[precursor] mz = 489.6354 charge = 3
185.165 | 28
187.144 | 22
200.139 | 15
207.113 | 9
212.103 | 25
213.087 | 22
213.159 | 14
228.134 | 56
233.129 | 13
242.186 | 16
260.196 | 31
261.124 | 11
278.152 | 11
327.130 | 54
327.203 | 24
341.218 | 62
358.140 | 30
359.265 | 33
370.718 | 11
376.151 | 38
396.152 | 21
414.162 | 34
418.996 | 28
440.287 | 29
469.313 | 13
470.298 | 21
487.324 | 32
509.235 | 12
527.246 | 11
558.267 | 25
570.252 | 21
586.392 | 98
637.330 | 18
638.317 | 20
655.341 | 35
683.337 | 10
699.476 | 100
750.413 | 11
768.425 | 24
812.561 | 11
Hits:
1. LKPNDSILVQVIK (0.99)
Mods: none
Molecular formula: C67H119N17O19
Monoisotopic mass: 1465.8868 Da
Error: -1.7 ppm
Bond coverage: 7 of 12
Protein match: Ribonuclease G (cafA, Q8KAA6)
Location: 154-166
Measured neutral mass: 1465.884 Da
Order taken from the database: L1-K2, P3-S6, I12-K13
Peak identities:
internal-LV-CO 185.17
internal-VQ-CO 200.14
internal-PN 212.10
internal-LV 213.16
internal-VQ 228.13
b2 242.19
y2 260.20
internal-PND 327.13
internal-VQV 327.20
internal-LVQ 341.22
y3 359.27
internal-PNDS 414.16
internal-LVQV 440.29
y4-H2O 469.31
y4-NH3 470.30
y4 487.32
internal-PNDSI 527.25
y5 586.39
b6-H2O 637.33
b6-NH3 638.32
b6 655.34
y6 699.48
b7-H2O 750.41
b7 768.43
y7 812.56

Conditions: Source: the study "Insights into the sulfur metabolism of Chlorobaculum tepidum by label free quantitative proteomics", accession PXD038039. The origin of the sample is Chlorobaculum tepidum TLS. Sample details: material: whole cell lysate; time: 20 hours post incubation. Digested with trypsin. Fragmentation type: HCD.